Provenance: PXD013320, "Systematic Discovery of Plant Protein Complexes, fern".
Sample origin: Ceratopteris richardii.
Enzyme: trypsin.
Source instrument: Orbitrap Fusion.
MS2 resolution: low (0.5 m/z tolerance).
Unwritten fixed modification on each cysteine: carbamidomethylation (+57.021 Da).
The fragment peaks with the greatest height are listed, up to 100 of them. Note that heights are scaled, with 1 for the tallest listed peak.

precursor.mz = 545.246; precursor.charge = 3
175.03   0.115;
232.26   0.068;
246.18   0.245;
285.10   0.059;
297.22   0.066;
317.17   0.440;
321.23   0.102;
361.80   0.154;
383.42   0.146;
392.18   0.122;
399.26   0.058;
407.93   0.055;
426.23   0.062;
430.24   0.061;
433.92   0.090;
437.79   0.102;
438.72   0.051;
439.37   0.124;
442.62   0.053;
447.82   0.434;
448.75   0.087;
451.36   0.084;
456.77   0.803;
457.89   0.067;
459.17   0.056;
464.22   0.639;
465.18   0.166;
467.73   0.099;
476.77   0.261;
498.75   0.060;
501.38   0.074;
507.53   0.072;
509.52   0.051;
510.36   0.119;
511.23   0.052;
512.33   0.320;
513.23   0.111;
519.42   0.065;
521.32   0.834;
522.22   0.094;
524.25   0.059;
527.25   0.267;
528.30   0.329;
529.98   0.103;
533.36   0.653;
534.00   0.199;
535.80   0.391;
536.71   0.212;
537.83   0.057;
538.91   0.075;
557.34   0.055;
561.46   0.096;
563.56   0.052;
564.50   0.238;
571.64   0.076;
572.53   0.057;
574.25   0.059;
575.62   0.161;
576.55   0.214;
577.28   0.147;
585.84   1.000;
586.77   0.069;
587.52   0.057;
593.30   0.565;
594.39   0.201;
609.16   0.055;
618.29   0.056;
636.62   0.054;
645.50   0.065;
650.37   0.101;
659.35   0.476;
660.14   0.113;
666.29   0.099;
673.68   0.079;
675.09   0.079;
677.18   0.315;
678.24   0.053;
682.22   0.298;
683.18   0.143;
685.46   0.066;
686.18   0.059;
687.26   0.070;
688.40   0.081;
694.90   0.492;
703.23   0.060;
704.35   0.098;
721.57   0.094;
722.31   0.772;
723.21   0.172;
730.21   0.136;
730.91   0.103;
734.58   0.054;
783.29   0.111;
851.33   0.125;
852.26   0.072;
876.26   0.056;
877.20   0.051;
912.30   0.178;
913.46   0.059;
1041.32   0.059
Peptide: FHNPGETEEEFAAR
Confidence in the match: confident, 99%
Other candidates: n/a
Mods: none
From protein: Uncharacterized protein (KP509_33G063600, A0A8T2QQI0)
Protein positions: 227-240
Observed mass: 1632.716 Da
Residues the ladder does not order: F1-H2, P4-E6
Annotation: 175.03 (y1), 246.18 (y2), 285.10 (b2), 317.17 (y3), 361.80 (y6^2+), 392.18 (b7^2+), 399.26 (b3), 426.23 (y7^2+), 447.82 (b8-H2O^2+), 456.77 (b8^2+), 464.22 (y4), 465.18 (y4 iso1), 476.77 (y8^2+), 512.33 (b9-H2O^2+), 521.32 (b9^2+), 585.84 (b10^2+), 593.30 (y5), 594.39 (y5 iso1), 618.29 (y11^2+), 650.37 (b11-H2O^2+), 659.35 (b11^2+), 666.29 (y12-H2O^2+), 682.22 (b6), 683.18 (b6 iso1), 694.90 (b12^2+), 722.31 (y6), 723.21 (y6 iso1), 730.21 (b13^2+), 783.29 (b7), 851.33 (y7), 852.26 (y7 iso1), 912.30 (b8), 913.46 (b8 iso1), 1041.32 (b9)